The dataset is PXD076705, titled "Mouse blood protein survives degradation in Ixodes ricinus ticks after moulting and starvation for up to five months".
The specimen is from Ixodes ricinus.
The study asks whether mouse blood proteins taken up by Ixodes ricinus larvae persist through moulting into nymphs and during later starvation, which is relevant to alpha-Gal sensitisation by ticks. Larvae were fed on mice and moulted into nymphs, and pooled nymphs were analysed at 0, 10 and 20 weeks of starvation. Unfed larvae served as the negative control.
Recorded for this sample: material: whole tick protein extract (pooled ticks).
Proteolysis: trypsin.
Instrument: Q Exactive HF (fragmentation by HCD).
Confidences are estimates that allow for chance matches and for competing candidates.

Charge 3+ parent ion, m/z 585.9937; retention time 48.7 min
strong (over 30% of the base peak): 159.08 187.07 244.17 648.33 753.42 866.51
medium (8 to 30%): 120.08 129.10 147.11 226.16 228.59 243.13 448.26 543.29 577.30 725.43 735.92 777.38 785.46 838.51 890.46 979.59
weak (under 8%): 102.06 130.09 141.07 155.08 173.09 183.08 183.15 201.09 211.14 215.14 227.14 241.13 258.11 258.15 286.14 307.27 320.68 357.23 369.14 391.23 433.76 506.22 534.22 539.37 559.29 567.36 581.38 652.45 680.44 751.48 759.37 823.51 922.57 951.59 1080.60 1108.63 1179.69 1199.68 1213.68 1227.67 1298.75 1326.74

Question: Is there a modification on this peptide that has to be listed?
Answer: Negative.

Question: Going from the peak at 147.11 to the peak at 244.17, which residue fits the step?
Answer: The step is 97.06; proline (P) has residue mass 97.05 and matches it.

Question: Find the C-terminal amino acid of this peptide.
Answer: K, that is, lysine.

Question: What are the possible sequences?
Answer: DAVTRPLIIEAEGFPK
Est. probability: 0.99

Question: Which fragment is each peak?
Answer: 147.11 -> y1; 244.17 -> y2; 391.23 -> y3; 448.26 -> y4; 577.30 -> y5; 648.33 -> y6; 777.38 -> y7; 890.46 -> y8; 1213.68 -> y11; 735.92 -> y13^2; 785.46 -> y14^2; 187.07 -> b2; 286.14 -> b3; 543.29 -> b5; 320.68 -> b6^2; 753.42 -> b7; 866.51 -> b8; 433.76 -> b8^2; 979.59 -> b9; 1108.63 -> b10; 129.10 -> y1-H2O; 130.09 -> y1-NH3; 226.16 -> y2-H2O; 227.14 -> y2-NH3; 559.29 -> y5-H2O; 759.37 -> y7-H2O; 159.08 -> a2; 725.43 -> a7; 838.51 -> a8; 951.59 -> a9; 173.09 -> int EA-CO; 183.08 -> int EA-H2O; 183.15 -> int PL-CO; 201.09 -> int EA; 211.14 -> int PL; 215.14 -> int IE-CO; 243.13 -> int IE; 258.11 -> int AEG; 258.15 -> int TR; 357.23 -> int VTR; 102.06 -> imm. E; 120.08 -> imm. F

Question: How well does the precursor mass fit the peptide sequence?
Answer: Calculated m/z 585.9928 implies an error of +1.5 ppm.